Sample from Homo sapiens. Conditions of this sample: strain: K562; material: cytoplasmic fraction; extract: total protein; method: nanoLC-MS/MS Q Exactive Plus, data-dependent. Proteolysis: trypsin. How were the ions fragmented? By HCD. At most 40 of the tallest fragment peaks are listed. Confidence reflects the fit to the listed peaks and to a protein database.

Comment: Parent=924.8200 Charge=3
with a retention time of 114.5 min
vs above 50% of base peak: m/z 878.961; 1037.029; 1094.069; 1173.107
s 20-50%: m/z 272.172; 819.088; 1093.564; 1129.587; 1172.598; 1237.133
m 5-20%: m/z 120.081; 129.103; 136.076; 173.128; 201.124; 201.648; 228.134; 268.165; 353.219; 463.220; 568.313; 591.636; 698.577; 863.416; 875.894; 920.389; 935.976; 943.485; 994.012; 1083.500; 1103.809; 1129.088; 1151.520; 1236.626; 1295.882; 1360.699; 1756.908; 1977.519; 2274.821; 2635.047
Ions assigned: 863.416 y7, 1360.699 y11, 1756.908 y15, 878.961 y15 2+, 1037.029 y18 2+ +STQ, 1093.564 y19 2+ +I, 1129.088 y20 2+ +A, 1172.598 y21 2+ +S, 1236.626 y22 2+ +Q, 201.124 b2 +LS, 568.313 b6-H2O, 173.128 a2, 1094.069 y19 2+ 13C, 1129.587 y20 2+ 13C, 1173.107 y21 2+ 13C, 1237.133 y22 2+ 13C
Proposed sequence: LSVQSAISTQPEAVKQQLEETSEIR picked at isotope +1 (tentative, 45%) or LSVQSAISTQ[Deamidated]PEAVKQQLEETSEIR (tentative, 45%)
Protein: Microtubule-actin cross-linking factor 1, isoforms 1/2/3/4/5 (MACF1, Q9UPN3)
Position in protein: 4711-4735
Taxon: Homo sapiens
Precursor neutral mass: 2771.438 Da (M+1 peak)